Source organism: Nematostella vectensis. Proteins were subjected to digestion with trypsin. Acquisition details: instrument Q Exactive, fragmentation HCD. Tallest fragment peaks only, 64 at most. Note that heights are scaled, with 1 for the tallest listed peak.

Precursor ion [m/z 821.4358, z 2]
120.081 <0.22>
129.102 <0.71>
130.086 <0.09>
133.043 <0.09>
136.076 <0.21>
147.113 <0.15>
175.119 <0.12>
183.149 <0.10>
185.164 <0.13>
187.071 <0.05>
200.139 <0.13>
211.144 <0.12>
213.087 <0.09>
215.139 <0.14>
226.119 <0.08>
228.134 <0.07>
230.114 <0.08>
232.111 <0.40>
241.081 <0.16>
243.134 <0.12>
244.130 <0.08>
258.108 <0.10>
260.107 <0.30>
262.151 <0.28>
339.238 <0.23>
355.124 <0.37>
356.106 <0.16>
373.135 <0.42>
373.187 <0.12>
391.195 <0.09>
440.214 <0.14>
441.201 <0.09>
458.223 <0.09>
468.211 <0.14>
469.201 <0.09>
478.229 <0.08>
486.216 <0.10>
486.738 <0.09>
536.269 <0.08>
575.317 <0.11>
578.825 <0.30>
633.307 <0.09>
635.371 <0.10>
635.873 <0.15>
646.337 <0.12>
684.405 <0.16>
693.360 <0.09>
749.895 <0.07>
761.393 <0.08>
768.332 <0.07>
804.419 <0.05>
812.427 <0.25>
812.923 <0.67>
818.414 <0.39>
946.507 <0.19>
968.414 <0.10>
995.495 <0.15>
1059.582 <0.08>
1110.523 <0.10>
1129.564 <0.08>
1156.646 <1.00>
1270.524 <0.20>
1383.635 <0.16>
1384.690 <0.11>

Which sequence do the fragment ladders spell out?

A neutral mass of 1640.857 Da follows from the precursor at m/z 821.4358 with charge 2+.

The y series is read from the C-terminus and starts from water plus a proton (19.018):
y1 175.119: +156.101 = R
y2 262.151: +87.032 = S
y3 391.195: +129.044 = E
y5 575.317: +184.122 = a gap (could be A + L/I, in either order)
y6 761.393: +186.076 = W
y7 818.414: +57.021 = G
y8 946.507: +128.093 = K
y9 1059.582: +113.075 = L/I
y10 1156.646: +97.064 = P
Intact peptide (MH+) less the final y ion: 485.22 = unidentified residues

Series: b; read from: N-terminus; start: a proton (1.007):
b2 258.108: +257.101 = a gap (could be A + W, or C(+57.02) + P, or E + Q, in either order)
b3 373.135: +115.027 = D
b4 486.216: +113.081 = L/I

So far the sequence reads [257.101 Da]DLPLKGW[184.122 Da]ESR, with masses in place of the unread parts. Any L could be I.

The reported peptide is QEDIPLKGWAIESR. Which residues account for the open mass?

QE accounts for the 257.101 gap (calc. 257.101).
AI accounts for the 184.122 gap (calc. 184.121).
Peptide mass: 1640.852 Da (calculated).

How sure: 99%
Assignments:
175.119  y1
183.149  internal-IP-28
211.144  internal-IP
215.139  internal-IE-28
230.114  a2
241.081  b2-17
243.134  internal-IE
258.108  b2
262.151  y2
339.238  internal-PLK
355.124  b3-18
356.106  b3-17
373.135  b3
373.187  y3-18
391.195  y3
458.223  a4
468.211  b4-18
486.216  b4
575.317  y5
578.825  y10^2+
635.371  y11^2+
761.393  y6
812.427  parent-18^2+
812.923  parent-17^2+
818.414  y7
946.507  y8
1059.582  y9
1156.646  y10